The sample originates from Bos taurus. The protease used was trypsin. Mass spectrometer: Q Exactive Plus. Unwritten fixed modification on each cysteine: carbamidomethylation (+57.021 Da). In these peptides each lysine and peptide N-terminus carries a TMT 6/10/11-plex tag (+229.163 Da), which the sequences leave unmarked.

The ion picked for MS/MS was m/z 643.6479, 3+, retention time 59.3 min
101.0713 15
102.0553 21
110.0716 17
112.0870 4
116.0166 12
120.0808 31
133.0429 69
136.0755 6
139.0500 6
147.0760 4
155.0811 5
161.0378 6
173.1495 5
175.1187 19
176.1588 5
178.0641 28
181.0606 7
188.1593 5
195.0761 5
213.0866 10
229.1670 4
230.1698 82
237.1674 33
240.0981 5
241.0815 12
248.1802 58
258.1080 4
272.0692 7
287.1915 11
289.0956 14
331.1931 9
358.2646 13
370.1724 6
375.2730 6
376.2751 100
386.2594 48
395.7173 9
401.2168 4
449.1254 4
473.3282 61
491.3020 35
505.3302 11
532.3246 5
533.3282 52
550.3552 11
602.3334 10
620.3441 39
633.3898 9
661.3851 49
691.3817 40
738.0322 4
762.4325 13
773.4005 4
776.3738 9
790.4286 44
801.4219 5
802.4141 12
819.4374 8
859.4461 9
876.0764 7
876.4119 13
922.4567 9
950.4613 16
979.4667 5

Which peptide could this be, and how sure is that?
- GVFQECCQAEDK, probability 99%

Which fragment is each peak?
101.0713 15 immonium Q
102.0553 21 immonium E
110.0716 17 n/a
112.0870 4 n/a
116.0166 12 n/a
120.0808 31 immonium F
133.0429 69 immonium C(cam)
136.0755 6 n/a
139.0500 6 n/a
147.0760 4 n/a
155.0811 5 n/a
161.0378 6 n/a
173.1495 5 n/a
175.1187 19 n/a
176.1588 5 n/a
178.0641 28 n/a
181.0606 7 n/a
188.1593 5 n/a
195.0761 5 n/a
213.0866 10 n/a
229.1670 4 n/a
230.1698 82 cleaved tag
237.1674 33 n/a
240.0981 5 internal QE-H2O
241.0815 12 n/a
248.1802 58 n/a
258.1080 4 internal QE
272.0692 7 n/a
287.1915 11 b1
289.0956 14 internal CQ
331.1931 9 n/a
358.2646 13 a2
370.1724 6 n/a
375.2730 6 n/a
376.2751 100 y1
386.2594 48 b2
395.7173 9 n/a
401.2168 4 y5-H2O^2
449.1254 4 internal CCQ
473.3282 61 n/a
491.3020 35 y2
505.3302 11 a3
532.3246 5 n/a
533.3282 52 b3
550.3552 11 n/a
602.3334 10 y3-H2O
620.3441 39 y3
633.3898 9 a4
661.3851 49 b4
691.3817 40 y4
738.0322 4 n/a
762.4325 13 a5
773.4005 4 b5-NH3
776.3738 9 n/a
790.4286 44 b5
801.4219 5 y5-H2O
802.4141 12 y5-NH3
819.4374 8 y5
859.4461 9 n/a
876.0764 7 n/a
876.4119 13 n/a
922.4567 9 n/a
950.4613 16 b6
979.4667 5 y6

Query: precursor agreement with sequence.
The calculated m/z equals 643.6464; accordingly, the error equals +2.3 ppm.

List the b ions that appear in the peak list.
b1, b2, b3, b4, b5 and b6.

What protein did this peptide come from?
Albumin (ALB, P02769), residues 186 to 197.